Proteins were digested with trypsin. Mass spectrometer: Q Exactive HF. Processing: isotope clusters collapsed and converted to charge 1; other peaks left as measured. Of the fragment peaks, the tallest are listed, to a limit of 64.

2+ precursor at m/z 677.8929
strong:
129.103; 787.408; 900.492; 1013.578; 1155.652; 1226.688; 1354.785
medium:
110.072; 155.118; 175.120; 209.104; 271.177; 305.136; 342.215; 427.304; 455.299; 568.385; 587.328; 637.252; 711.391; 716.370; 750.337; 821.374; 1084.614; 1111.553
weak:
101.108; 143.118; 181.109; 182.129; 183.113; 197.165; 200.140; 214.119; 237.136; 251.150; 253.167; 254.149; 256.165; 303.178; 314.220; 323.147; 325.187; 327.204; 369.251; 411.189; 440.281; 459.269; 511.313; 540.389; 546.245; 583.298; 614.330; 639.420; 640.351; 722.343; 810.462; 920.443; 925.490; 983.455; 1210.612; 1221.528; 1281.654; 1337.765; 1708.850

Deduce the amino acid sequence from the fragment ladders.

For the precursor at m/z 677.8929 in charge state 2+, the neutral mass is 1353.771 Da.

y ladder, starting at 19.018 for water plus a proton, read from the C-terminus:
y1 175.120: +156.102 = R
y2 303.178: +128.058 = Q
y? 459.269: +156.091 = maybe R, or G + V; order not shown
y? 587.328: +128.059 = Q
y? 716.370: +129.042 = E
y? 787.408: +71.038 = A
y? 900.492: +113.084 = L/I
y? 1013.578: +113.086 = L/I
y? 1084.614: +71.036 = A
y? 1155.652: +71.038 = A
y? 1226.688: +71.036 = A
Step from the last y ion to MH+: 128.09 = K

b series, read from the N-terminus, starting from a proton (1.007):
b2 200.140: +199.133 = maybe A + K; order not shown
b3 271.177: +71.037 = A
b4 342.215: +71.038 = A
b5 455.299: +113.084 = L/I
b6 568.385: +113.086 = L/I
b7 639.420: +71.035 = A

Together the steps give KAAALLAEQ[gap 156.091]QR, with each open stretch written as its mass. I and L are not distinguished.

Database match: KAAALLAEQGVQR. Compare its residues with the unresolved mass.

GV weighs 156.090, for the gap of 156.091.
Whole peptide: calculated 1353.773 Da, measured 1353.771.

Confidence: secure
Fragment matches:
1354.785,prec
900.492,y8
787.408,y7
1155.652,y11
1013.578,y9
1226.688,y12
1084.614,y10
716.370,y6
455.299,b5
587.328,y5
568.385,b6
175.120,y1
342.215,b4
271.177,b3
427.304,a5
459.269,y4
200.140,b2
540.389,a6
101.108,a1
327.204,AAAL internal
214.119,AAA internal
256.165,AAL internal
253.167,b3-H2O
182.129,b2-H2O
639.420,b7
314.220,a4
369.251,AALL internal
303.178,y2
325.187,b4-NH3
183.113,b2-NH3
254.149,b3-NH3